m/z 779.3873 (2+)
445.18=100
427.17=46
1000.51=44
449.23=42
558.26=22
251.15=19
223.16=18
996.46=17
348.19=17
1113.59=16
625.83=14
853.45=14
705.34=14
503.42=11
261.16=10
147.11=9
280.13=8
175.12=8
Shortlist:
1) [+57.0215]-SYHIFYQITSNK, probability 65%
Precursor neutral mass: 1556.760 Da
Annotation: 147.11 y1; 223.16 internal HI-CO; 251.15 internal HI; 261.16 y2; 280.13 a2; 348.19 y3; 427.17 b3-H2O; 445.18 b3; 449.23 y4; 558.26 b4; 625.83 y10 2+; 705.34 b5; 853.45 y7; 996.46 b7; 1000.51 y8; 1113.59 y9

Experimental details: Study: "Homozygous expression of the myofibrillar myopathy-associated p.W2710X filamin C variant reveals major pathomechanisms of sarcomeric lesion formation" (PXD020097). The sample was obtained from Mus musculus. Conditions of this sample: material: soleus muscle fiber sarcoplasm, laser-microdissected; extract: tryptic digest. Digestion enzyme: trypsin. Data were collected on Q Exactive.